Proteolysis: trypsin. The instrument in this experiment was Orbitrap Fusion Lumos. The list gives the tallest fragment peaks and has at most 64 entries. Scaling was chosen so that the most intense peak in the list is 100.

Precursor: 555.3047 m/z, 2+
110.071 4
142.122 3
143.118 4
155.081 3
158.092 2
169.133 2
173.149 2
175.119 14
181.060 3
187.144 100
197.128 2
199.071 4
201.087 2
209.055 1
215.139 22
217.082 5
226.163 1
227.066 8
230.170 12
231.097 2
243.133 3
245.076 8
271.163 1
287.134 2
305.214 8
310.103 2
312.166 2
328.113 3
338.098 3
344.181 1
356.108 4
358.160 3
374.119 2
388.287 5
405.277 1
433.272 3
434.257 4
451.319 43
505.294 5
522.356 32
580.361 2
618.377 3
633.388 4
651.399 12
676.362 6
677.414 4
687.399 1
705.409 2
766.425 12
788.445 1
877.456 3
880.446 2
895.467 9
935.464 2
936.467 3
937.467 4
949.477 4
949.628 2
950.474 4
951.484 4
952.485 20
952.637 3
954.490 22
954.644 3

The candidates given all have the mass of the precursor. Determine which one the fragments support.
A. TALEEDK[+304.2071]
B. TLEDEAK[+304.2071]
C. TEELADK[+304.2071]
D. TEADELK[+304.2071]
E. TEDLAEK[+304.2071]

TLEDEAK[+304.2071] (B). For the b and y ions, the match counts are 1 for A, 7 for B, 2 for C, 2 for D and 4 for E.

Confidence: confident
Assignments: 187.14 a2 | 197.13 b2-H2O | 201.09 int EA | 215.14 b2 | 217.08 int ED-CO | 227.07 int ED-H2O | 243.13 int LE | 245.08 int ED | 305.21 whole tag | 344.18 b3 | 356.11 int EDE-H2O | 358.16 int LED | 374.12 int EDE | 451.32 y1 | 522.36 y2 | 633.39 y3-H2O | 651.40 y3 | 766.43 y4 | 877.46 y5-H2O | 895.47 y5